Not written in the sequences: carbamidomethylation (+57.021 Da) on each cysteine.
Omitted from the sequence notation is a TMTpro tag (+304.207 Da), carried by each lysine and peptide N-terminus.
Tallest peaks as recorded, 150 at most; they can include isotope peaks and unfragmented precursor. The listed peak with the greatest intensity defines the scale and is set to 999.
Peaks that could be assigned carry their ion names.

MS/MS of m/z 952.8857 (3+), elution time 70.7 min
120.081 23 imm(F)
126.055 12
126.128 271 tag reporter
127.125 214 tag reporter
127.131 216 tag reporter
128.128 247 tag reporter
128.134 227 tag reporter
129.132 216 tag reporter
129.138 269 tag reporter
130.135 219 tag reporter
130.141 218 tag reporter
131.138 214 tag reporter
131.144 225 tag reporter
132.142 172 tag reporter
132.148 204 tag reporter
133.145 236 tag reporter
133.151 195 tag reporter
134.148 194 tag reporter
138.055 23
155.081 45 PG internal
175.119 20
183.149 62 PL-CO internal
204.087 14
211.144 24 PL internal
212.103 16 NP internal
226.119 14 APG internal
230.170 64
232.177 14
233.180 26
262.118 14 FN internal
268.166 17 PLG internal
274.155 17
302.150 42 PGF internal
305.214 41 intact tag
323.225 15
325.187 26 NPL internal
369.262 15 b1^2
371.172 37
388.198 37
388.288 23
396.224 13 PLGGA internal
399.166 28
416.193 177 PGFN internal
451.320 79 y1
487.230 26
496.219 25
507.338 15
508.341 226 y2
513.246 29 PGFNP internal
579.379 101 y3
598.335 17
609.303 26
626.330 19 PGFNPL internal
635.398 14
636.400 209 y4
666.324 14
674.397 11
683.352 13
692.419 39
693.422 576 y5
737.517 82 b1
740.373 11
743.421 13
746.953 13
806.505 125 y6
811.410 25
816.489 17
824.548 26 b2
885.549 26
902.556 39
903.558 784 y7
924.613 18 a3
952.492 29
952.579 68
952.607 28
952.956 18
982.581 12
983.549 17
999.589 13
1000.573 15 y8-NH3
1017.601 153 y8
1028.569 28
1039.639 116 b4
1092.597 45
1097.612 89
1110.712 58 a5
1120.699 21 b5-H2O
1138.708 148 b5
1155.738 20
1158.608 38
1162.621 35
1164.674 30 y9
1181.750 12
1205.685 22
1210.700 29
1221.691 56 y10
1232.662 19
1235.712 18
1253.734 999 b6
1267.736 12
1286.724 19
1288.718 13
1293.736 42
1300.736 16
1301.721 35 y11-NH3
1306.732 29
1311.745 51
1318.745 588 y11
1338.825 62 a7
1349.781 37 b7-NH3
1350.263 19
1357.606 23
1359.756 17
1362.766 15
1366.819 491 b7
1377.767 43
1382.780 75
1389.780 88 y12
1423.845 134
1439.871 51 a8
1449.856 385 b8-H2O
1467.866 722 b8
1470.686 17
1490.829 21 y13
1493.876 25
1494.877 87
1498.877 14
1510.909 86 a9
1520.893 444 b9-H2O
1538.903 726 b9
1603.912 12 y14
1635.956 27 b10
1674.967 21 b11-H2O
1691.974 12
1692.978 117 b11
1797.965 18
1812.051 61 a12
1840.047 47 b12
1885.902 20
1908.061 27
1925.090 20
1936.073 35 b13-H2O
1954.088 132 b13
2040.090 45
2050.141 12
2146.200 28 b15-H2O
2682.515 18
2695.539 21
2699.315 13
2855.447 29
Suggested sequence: KSQSVDITAPGFNPLGGAGK [99%]
Mods: only the fixed ones; Intensity explained: 85%; Cleavages seen: 18 of 19; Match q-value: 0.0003; Protein's organism: Rattus norvegicus

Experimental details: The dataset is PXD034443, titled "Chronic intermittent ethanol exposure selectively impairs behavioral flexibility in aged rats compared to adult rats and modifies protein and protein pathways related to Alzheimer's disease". Source species: Rattus norvegicus. The sample: material: hippocampus; time: young adult (8 weeks old at start); tmt mix: ethanol gavage and water gavage rats; fraction: 15. Digestion was done with trypsin. The mass spectrometer used for acquisition was Q Exactive HF.